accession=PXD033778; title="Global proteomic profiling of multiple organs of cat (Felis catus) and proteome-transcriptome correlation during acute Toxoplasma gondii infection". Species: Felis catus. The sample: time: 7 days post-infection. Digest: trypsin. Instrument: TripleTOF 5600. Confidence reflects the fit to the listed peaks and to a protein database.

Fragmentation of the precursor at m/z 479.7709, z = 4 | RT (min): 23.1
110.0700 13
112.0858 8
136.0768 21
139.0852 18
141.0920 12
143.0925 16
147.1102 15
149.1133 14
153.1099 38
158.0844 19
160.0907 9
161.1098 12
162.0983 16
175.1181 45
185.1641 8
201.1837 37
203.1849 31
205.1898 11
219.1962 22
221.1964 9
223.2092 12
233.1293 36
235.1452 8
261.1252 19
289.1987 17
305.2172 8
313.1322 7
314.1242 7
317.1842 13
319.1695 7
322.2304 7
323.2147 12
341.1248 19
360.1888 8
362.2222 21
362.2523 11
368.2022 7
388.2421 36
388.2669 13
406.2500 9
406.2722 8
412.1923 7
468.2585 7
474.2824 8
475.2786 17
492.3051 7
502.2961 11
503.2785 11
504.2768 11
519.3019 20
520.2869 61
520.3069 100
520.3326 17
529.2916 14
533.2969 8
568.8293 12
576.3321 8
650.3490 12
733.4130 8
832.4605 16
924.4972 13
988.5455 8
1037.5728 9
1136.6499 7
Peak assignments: y1 at 175.12, y5 at 924.50, y6 at 1037.57, y6++ at 519.30, y7 at 1136.65, y7++ at 568.83, y8++ at 650.35, y10+++ at 504.28, b2 at 520.31, b2-H2O at 502.30, b2-NH3 at 503.28, a2 at 492.31, parent-H2O++++ at 475.28, int PYV at 360.19, immonium R-NH3 at 112.09, immonium Y at 136.08
Putative peptide: [iTRAQ8plex]-TNPYVLSDK[iTRAQ8plex]DR
Certainty: 99%
Lower-ranked matches: nothing close
Modified residues: an iTRAQ 8-plex tag on the N-terminus and an iTRAQ 8-plex tag on K9 | Chemical formula: C70[13C]14H138N22[15N]2O26 | Calculated mass: 1915.0624 Da | Mass error: -4.1 ppm | Intensity explained: 30% | Bonds covered: 7 of 10 | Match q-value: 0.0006 | From protein: Leucyl and cystinyl aminopeptidase (LNPEP, A0ABI7WLQ8) | Observed mass: 1915.054 Da | Order taken from the database: S7-D10